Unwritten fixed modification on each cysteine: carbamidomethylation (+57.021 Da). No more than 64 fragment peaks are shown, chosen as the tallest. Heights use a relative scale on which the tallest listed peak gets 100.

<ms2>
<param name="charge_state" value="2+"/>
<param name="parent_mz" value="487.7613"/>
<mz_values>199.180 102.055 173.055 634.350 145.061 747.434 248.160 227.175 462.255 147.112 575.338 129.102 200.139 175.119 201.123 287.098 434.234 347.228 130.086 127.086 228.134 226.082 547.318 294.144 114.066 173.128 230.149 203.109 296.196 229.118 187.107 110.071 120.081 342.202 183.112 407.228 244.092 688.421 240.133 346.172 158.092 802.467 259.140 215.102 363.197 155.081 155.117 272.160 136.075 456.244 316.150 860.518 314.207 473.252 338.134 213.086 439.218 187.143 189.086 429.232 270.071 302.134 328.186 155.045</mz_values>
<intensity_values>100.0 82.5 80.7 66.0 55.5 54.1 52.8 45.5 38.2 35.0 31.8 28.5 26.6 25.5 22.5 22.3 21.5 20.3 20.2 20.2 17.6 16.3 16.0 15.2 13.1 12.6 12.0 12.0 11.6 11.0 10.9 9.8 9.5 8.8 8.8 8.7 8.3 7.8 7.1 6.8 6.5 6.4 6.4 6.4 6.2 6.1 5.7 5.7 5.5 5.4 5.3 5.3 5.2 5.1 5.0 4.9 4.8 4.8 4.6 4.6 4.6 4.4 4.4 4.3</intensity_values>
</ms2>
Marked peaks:
147.112,y1
248.160,y2
347.228,y3
462.255,y4
575.338,y5
688.421,y6
802.467,y7
173.055,b1
287.098,b2
129.102,y1-H2O
130.086,y1-NH3
230.149,y2-H2O
270.071,b2-NH3
145.061,a1
316.150,internal DVT
328.186,internal IDV
342.202,internal IID
429.232,internal IDVT
456.244,internal NIID
102.055,immonium E
Rank 1: [Carbamyl]-ENIIDVTK
Match probability: 90%
Elemental formula: C41H71N11O16; Monoisotopic mass: 973.5080 Da; Precursor error: +0.0 ppm; Matched intensity: 44%; Precursor neutral mass: 973.508 Da; Order not shown by the fragments: none

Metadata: The biological material was derived from Rattus norvegicus. Scent marks, urine or clitoral gland extracts diluted in 25 mM ammonium bicarbonate, in-solution trypsin digestion; nanoLC C18 (50 cm) 3-40% acetonitrile gradient, Q Exactive or Q Exactive HF, DDA top-10 HCD, label-free quantification. The sample: method: nanoLC-MS/MS, data-dependent acquisition, label-free. Proteins were subjected to digestion with trypsin.